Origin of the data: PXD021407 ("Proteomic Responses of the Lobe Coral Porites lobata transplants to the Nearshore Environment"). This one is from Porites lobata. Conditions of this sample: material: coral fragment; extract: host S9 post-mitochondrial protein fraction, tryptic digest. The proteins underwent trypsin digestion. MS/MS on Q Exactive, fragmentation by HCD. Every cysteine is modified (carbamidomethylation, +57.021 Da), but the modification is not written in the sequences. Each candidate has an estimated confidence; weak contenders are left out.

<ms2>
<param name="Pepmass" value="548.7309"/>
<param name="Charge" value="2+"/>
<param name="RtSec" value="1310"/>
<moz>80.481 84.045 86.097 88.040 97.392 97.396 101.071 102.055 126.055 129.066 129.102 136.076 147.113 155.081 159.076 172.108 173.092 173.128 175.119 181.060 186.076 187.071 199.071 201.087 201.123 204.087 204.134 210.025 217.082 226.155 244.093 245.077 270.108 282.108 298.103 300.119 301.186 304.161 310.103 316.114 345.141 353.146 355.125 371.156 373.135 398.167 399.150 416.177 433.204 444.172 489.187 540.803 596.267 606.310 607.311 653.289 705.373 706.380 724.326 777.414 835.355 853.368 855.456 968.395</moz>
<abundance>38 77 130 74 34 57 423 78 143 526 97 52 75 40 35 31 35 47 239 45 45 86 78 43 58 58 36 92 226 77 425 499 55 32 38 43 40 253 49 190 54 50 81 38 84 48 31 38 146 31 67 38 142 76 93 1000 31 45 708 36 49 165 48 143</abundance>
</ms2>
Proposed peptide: GADEAGYEER (confident, 99%)
Mass error: +0.3 ppm | Share of listed intensity explained: 75% | Taxon: Porites lobata | Neutral mass: 1095.447 Da | Order not fixed by the main ion series: G1-A2
What each peak is:
  653.289 y(5)
  724.326 y(6)
  129.066 b(2)
  245.077 int(DE)
  244.093 b(3)
  101.071 a(2)
  304.161 y(2)
  175.119 y(1)
  217.082 int(DE-28)
  316.114 int(ADE)
  853.368 y(7)
  433.204 y(3)
  968.395 y(8)
  596.267 y(4)
  187.071 int(AD)
  373.135 b(4)
  355.125 b(4)-18
  102.055 imm E
  84.045 imm E-18
  88.040 imm D
  345.141 a(4)
  136.076 imm Y
  835.355 y(7)-18
  201.087 int(EA)
  298.103 int(ADE-18)
  416.177 y(3)-17
  173.092 int(EA-28)
  159.076 int(AD-28)
  444.172 b(5)